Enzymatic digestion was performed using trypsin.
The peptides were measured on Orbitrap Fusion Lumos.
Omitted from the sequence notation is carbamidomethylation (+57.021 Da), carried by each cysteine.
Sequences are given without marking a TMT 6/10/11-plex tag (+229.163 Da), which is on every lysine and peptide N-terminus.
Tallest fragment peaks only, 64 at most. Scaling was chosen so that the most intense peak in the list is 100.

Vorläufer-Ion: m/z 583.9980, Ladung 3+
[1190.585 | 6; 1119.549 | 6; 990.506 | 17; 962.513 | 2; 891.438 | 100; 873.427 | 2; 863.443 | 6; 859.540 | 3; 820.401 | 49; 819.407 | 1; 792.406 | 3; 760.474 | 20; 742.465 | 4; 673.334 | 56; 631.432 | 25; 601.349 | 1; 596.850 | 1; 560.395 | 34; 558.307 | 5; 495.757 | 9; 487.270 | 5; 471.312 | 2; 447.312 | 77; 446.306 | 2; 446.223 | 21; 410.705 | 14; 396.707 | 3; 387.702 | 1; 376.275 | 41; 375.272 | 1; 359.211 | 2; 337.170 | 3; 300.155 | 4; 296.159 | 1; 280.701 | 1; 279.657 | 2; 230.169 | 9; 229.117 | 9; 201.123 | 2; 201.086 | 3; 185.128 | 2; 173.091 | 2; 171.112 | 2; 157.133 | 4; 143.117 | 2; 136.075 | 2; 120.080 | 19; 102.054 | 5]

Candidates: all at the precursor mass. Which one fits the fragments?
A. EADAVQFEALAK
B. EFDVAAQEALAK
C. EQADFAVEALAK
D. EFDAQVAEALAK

C

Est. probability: 99%
Fragment matches: y1 +K = 376.275 | y2 +A = 447.312 | y3 +L = 560.395 | y3^2 = 280.701 | y4 +A = 631.432 | y5 +E = 760.474 | y6 +V = 859.540 | b1 +E = 359.211 | b2 +Q = 487.270 | b3 +A = 558.307 | b4 +D = 673.334 | b5 +F = 820.401 | b6 +A = 891.438 | b7 +V = 990.506 | b8 +E = 1119.549 | b9 +A = 1190.585 | y5-H2O = 742.465 | b6-H2O = 873.427 | a5 = 792.406 | a6 = 863.443 | a7 = 962.513 | int. AV-CO = 143.117 | int. AL-CO = 157.133 | int. AV = 171.112 | int. EA-CO = 173.091 | int. AL = 185.128 | int. EA = 201.086 | int. VE-CO = 201.123 | int. VE = 229.117 | int. AVE = 300.155 | imm(E) = 102.054 | imm(F) = 120.080 | cleaved tag = 230.169